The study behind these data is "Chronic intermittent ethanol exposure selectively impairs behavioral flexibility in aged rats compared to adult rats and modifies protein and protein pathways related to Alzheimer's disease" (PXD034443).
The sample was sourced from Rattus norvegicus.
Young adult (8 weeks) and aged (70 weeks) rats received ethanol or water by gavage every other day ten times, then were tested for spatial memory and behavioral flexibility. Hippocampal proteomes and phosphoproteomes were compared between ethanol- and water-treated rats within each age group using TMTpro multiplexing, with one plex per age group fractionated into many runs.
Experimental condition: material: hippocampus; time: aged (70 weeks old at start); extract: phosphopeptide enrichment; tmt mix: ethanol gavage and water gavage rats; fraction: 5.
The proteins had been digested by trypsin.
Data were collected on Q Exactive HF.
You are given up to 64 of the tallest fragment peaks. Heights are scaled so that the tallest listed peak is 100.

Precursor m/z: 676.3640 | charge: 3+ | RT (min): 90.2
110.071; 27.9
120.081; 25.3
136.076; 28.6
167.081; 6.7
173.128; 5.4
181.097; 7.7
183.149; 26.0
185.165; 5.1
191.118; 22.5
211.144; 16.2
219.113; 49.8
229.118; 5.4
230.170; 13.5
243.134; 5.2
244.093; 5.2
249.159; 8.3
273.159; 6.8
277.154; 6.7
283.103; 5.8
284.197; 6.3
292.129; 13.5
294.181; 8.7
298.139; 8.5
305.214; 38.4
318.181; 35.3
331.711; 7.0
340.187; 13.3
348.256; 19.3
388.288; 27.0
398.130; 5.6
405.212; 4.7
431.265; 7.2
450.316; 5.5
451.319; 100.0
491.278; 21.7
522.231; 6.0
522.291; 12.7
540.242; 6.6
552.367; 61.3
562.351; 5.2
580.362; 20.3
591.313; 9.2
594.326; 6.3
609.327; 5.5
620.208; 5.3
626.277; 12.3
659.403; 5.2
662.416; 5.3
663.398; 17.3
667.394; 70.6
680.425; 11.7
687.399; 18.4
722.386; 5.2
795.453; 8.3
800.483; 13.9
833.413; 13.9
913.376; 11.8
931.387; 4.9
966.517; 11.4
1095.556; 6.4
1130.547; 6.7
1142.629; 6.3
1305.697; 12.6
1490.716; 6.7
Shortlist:
1. FAVLYQPLEGNDQTK(tmtpro), 99%
Modified residues: a TMTpro tag on K15
Elemental formula: C86[13C]7H144N20[15N]2O28
Calculated monoisotopic mass: 2026.0696 Da
Protein match: Receptor-type tyrosine-protein phosphatase zeta (Ptprz1, Q62656)
Residues: 346-360
Taxon: Rattus norvegicus
Order taken from the database: F1-A2, P7-L8, G10-N11
Peak annotations: 120.081 = immonium F; 136.076 = immonium Y; 183.149 = internal PL-CO; 191.118 = a2; 211.144 = internal PL; 219.113 = b2; 243.134 = internal LE; 244.093 = internal DQ; 249.159 = internal LY-CO; 277.154 = internal LY; 284.197 = internal AVL; 292.129 = internal YQ; 305.214 = intact tag; 318.181 = b3; 331.711 = y3-H2O++; 340.187 = internal PLE; 405.212 = internal LYQ; 431.265 = b4; 451.319 = y1; 552.367 = y2; 594.326 = b5; 626.277 = internal PLEGND; 662.416 = y3-H2O; 663.398 = y3-NH3; 680.425 = y3; 722.386 = b6; 795.453 = y4; 966.517 = y6; 1095.556 = y7; 1305.697 = y9